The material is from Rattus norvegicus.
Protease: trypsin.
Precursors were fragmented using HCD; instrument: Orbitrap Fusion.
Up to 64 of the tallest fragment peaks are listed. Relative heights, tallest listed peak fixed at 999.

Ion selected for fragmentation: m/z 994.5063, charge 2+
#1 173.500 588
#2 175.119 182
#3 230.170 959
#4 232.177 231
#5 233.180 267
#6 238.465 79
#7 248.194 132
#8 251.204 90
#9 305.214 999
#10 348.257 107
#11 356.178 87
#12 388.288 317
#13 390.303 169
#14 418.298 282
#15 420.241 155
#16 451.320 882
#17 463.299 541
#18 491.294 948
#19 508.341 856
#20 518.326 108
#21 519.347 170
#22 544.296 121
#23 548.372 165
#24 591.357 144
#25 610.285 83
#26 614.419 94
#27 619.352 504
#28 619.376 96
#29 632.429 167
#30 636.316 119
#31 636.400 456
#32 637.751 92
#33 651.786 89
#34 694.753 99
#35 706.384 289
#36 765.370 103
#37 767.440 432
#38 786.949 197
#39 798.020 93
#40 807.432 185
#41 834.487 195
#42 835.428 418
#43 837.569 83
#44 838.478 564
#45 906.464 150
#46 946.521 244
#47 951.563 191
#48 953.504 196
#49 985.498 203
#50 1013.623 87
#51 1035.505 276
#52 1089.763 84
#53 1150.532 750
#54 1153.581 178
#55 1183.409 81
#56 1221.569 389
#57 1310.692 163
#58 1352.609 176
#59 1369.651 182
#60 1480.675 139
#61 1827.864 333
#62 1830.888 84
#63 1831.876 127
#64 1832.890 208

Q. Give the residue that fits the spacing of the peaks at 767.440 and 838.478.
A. Observed 71.038, residue mass 71.037, matched to alanine (A).

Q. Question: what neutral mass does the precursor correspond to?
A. M = (m/z − 1.00728) × 2 = 1986.998 Da.

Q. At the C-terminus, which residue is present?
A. K, lysine.

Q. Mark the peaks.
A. 451.320 [y1 +K(tmtpro)]; 508.341 [y2 +G]; 636.400 [y3 +Q]; 767.440 [y4 +M]; 838.478 [y5 +A]; 953.504 [y6 +D]; 1153.581 [y8 +AE]; 1369.651 [y10 +SE]; 491.294 [b1 +(tmtpro)-W]; 619.352 [b2 +Q]; 706.384 [b3 +S]; 835.428 [b4 +E]; 906.464 [b5 +A]; 1035.505 [b6 +E]; 1150.532 [b7 +D]; 1221.569 [b8 +A]; 1352.609 [b9 +M]; 1480.675 [b10 +Q]; 619.376 [y3-NH3]; 463.299 [a1]; 591.357 [a2]; 807.432 [a4]; 985.498 [parent-H2O²⁺]; 305.214 [cleaved tag]

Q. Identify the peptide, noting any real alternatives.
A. (tmtpro)-WQSEAEDAMQGK(tmtpro)
Posterior probability: 99%

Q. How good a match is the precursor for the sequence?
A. With a calculated m/z of 994.5056, the error comes to +0.7 ppm.

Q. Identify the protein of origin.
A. HECT domain E3 ubiquitin protein ligase 4 (Hectd4, A0A8I5ZZM0), residues 1474 to 1485.

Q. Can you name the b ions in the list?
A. b1, b2, b3, b4, b5, b6, b7, b8, b9 and b10.